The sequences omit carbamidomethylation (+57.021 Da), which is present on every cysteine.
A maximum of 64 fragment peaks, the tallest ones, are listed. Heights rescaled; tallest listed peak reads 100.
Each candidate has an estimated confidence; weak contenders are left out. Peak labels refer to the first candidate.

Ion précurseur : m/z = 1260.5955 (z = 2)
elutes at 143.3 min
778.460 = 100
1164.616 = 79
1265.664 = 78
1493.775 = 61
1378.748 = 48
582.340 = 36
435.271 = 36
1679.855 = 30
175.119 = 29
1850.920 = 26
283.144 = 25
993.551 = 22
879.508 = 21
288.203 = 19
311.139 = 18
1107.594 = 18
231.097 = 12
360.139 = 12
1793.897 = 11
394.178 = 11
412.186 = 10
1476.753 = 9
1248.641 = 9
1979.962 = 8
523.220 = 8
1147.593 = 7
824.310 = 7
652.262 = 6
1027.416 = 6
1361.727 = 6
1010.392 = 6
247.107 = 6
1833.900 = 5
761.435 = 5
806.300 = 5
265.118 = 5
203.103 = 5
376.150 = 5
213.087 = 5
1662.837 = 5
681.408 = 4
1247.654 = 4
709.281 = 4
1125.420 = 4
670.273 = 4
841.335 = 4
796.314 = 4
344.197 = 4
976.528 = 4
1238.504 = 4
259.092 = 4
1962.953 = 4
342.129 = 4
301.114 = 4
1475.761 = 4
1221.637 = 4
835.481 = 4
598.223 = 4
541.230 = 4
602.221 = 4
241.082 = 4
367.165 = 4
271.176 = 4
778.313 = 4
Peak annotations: 175.119 (y1), 288.203 (y2), 435.271 (y3), 582.340 (y4), 681.408 (y5), 778.460 (y6), 879.508 (y7), 993.551 (y8), 1107.594 (y9), 1164.616 (y10), 1265.664 (y11), 1378.748 (y12), 1493.775 (y13), 1679.855 (y14), 1793.897 (y15), 1850.920 (y16), 1979.962 (y17), 311.139 (b2), 412.186 (b3), 541.230 (b4), 670.273 (b5), 841.335 (b7), 1027.416 (b8), 271.176 (y2-17), 761.435 (y6-17), 976.528 (y8-17), 1147.593 (y10-17), 1247.654 (y11-18), 1248.641 (y11-17), 1361.727 (y12-17), 1475.761 (y13-18), 1476.753 (y13-17), 1662.837 (y14-17), 1833.900 (y16-17), 394.178 (b3-18), 523.220 (b4-18), 652.262 (b5-18), 709.281 (b6-18), 824.310 (b7-17), 1010.392 (b8-17), 1125.420 (b9-17), 1238.504 (b10-17), 283.144 (a2), 203.103 (int TE-28), 213.087 (int TE-18), 231.097 (int TE), 241.082 (int EE-18), 247.107 (int YT-18), 259.092 (int EE), 265.118 (int YT), 301.114 (int EGN), 342.129 (int TEE-18), 344.197 (int PVF), 360.139 (int TEE)
Peptide call: FYTEEGNWDLTGNNTPVFFIR, confident
PTMs: none
Formula: C117H162N28O35
Calculated mass: 2519.1757 Da
Precursor error: +0.3 ppm
Source protein: Catalase (cat, A0A8C4IF59)
Neutral mass: 2519.176 Da
Residues whose order the peaks leave open: F1-Y2

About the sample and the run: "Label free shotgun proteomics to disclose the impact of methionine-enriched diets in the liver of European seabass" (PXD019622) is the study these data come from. organism=Dicentrarchus labrax. Enzymatic digestion was performed using trypsin. The peptides were measured on Q Exactive.